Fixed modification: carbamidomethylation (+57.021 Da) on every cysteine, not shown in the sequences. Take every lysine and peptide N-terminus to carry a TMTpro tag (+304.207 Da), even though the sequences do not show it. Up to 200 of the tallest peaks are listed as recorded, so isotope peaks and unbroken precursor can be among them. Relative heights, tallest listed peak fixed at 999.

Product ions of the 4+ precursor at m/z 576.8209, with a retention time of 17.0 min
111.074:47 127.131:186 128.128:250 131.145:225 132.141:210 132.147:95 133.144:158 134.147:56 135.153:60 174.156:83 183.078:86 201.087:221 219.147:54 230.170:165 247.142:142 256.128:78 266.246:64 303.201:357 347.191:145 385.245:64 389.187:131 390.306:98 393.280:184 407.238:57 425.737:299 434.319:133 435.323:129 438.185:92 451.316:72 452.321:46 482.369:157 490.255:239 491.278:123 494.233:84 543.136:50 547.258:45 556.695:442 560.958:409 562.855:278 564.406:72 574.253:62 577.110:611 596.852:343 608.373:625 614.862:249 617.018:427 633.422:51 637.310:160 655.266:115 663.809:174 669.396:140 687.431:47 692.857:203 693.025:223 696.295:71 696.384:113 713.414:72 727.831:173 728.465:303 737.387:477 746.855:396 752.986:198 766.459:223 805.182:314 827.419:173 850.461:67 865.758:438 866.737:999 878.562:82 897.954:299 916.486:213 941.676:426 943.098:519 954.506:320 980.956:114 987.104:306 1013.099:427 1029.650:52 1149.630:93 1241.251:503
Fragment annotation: 451.32: y1, 564.41: y2, 491.28: b2, 737.39: b4, 850.46: b5, 1149.63: b8, 633.42: y3-18, 127.13: reporter ion, 128.13: reporter ion, 131.15: reporter ion, 132.14: reporter ion, 132.15: reporter ion, 133.14: reporter ion, 134.15: reporter ion, 135.15: reporter ion, 452.32: y1 13C
Interpretation: ADM[Oxidation]VIEAVFEDLSLK (prob. 90%)
Formula: C91[13C]14H172N18[15N]4O32S; Monoisotopic mass: 2303.2580 Da; Precursor error: -1.5 ppm; Backbone bonds with an ion: 6 of 14; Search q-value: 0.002; Protein match: Trifunctional enzyme subunit alpha, mitochondrial (HADHA, P40939); Neutral mass: 2303.254 Da

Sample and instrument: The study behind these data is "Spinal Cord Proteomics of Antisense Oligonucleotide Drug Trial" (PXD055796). Organism(s): Homo sapiens. Conditions of this sample: run type: fraction series; material: spinal cord tissue; extract: high-pH reversed-phase peptide fraction; fraction: 87. Peptides were generated by digestion with trypsin. Fragmentation by HCD; spectra measured on Orbitrap Astral.